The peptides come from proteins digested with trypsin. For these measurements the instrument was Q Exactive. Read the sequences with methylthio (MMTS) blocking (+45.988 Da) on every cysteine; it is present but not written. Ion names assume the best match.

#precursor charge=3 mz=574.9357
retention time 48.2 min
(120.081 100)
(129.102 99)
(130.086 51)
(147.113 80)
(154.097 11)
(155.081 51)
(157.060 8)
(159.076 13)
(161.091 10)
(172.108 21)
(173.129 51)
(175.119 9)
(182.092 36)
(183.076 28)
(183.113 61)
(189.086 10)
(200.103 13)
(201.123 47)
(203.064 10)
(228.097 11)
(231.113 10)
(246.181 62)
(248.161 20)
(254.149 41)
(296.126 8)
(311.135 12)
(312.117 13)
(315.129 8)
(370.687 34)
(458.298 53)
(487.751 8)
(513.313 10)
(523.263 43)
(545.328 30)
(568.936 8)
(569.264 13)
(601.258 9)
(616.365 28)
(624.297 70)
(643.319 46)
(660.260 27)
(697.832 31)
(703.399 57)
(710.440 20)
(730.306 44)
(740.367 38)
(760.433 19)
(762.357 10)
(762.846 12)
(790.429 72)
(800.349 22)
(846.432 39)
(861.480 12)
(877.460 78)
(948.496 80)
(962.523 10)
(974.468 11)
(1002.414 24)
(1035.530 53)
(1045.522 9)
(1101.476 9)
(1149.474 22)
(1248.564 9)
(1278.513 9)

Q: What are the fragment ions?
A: 147.113 is y1; 246.181 is y2; 846.432 is y7; 487.751 is y8^2; 1045.522 is y9; 523.263 is y9^2; 624.297 is y11^2; 697.832 is y12^2; 762.357 is y13^2; 200.103 is b2; 129.102 is y1-H2O; 130.086 is y1-NH3; 182.092 is b2-H2O; 183.076 is b2-NH3; 311.135 is b3-H2O; 312.117 is b3-NH3; 660.260 is b6-H2O; 601.258 is b11-H2O^2; 730.306 is b13-H2O^2; 172.108 is a2; 568.936 is parent-H2O^3; 569.264 is parent-NH3^3; 315.129 is internal DAQ; 120.081 is immonium F

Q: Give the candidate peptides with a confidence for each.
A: QAEFSDAQGEREEVK (99%)
Probable second peptide in the scan: LSASSSASPITK (2+, m/z 574.81): 201.123 is b2; 248.161 is y2; 458.298 is y4; 545.328 is y5; 616.365 is y6; 703.399 is y7; 790.429 is y8; 877.460 is y9; 948.496 is y10; 1035.530 is y11